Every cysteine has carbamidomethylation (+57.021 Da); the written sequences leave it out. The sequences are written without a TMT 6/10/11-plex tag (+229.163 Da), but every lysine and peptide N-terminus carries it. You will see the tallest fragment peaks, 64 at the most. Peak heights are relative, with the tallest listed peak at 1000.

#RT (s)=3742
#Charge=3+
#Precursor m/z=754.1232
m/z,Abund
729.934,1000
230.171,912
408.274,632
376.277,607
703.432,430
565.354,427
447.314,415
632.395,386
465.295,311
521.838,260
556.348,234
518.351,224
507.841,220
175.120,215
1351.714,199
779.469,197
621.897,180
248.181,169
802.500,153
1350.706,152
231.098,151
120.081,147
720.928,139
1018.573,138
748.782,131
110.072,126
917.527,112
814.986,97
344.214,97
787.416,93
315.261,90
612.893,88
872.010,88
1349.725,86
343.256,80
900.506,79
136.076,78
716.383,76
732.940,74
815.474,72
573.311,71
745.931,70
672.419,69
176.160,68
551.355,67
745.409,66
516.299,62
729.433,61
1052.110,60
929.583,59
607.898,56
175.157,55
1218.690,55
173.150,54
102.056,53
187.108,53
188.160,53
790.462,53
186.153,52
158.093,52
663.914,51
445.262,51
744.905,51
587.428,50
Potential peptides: {"KIDNISLTDVANAAK": 0.99}
Modified residues: only the fixed ones
Formula: C91[13C]12H177N22[15N]3O30
Calculated monoisotopic mass: 2259.3407 Da
From protein: Ubiquinol-cytochrome c reductase core protein 2b (UQCRC2, A0A669CFF7)
Measured neutral mass: 2259.348 Da
Residues whose order the peaks leave open: I2-D3
Identified fragments:
* 230.17 = cleaved tag
* 376.28 = y_1
* 408.27 = b_3^2+
* 447.31 = y_2
* 465.30 = b_4^2+
* 518.35 = y_3
* 521.84 = b_5^2+
* 556.35 = b_6-18^2+
* 565.35 = b_6^2+
* 587.43 = b_1
* 612.89 = b_7-18^2+
* 621.90 = b_7^2+
* 632.40 = y_4
* 672.42 = b_8^2+
* 703.43 = y_5
* 720.93 = b_9-18^2+
* 729.93 = b_9^2+
* 779.47 = b_10^2+
* 802.50 = y_6
* 814.99 = b_11^2+
* 872.01 = b_12^2+
* 900.51 = y_7-17
* 917.53 = y_7
* 929.58 = b_4
* 1018.57 = y_8
* 1218.69 = y_10
Further peaks fit a co-eluting peptide: NTAAEAIVNFAR [z=2] - y_1 175.12, b_2 445.26, b_3 516.30, b_5 716.38, b_6 787.42, y_7 790.46

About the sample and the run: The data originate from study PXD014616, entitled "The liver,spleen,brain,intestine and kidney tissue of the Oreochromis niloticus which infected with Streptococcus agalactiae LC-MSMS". Sample origin: Oreochromis niloticus niloticus. Conditions of this sample: fraction: 5. Proteolytic enzyme: trypsin. Which instrument and fragmentation? Q Exactive and HCD.